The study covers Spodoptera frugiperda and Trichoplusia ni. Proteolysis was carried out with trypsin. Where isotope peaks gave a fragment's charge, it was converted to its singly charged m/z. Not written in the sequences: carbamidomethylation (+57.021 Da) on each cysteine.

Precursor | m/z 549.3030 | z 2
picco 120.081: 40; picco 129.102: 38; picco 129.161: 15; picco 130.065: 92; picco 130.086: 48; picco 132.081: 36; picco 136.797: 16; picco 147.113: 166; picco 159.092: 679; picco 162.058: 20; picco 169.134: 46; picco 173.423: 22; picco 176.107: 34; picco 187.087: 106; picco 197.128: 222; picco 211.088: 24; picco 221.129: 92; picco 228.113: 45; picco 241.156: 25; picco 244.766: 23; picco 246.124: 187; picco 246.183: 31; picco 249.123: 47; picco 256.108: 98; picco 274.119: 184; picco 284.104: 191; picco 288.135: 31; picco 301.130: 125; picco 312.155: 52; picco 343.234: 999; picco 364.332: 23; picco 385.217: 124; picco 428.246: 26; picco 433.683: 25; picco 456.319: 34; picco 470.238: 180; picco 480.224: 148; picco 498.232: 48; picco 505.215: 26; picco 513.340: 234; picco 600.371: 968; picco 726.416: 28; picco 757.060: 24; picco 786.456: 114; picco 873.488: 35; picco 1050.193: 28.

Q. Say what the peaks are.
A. 343.234 y3 | 600.371 y6 | 159.092 W immonium | 513.340 y5 | 197.128 a2 | 246.124 internal-SW-CO | 274.119 internal-SW | 470.238 a4 | 147.113 y1 | 480.224 b4-H2O | 385.217 y7-NH3 2+ | 786.456 y7 | 256.108 internal-SW-H2O | 312.155 b3 | 498.232 b4 | 130.086 y1-NH3 | 129.102 y1-H2O | 873.488 y8 | 456.319 y4 | 246.183 y2 | 428.246 y8-H2O 2+

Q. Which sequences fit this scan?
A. [Gln->pyro-Glu]-QISWSGIPVK (prob. 0.99)

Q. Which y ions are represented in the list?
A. y1, y2, y3, y4, y5, y6, y7 and y8.

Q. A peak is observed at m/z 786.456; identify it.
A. You are looking at y7 at m/z 786.456, which corresponds to the last 7 residues (WSGIPVK), charge 1+.

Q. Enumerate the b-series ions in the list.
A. b3 and b4.

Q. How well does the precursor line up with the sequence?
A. The calculated m/z is 549.3031, so the error is -0.2 ppm.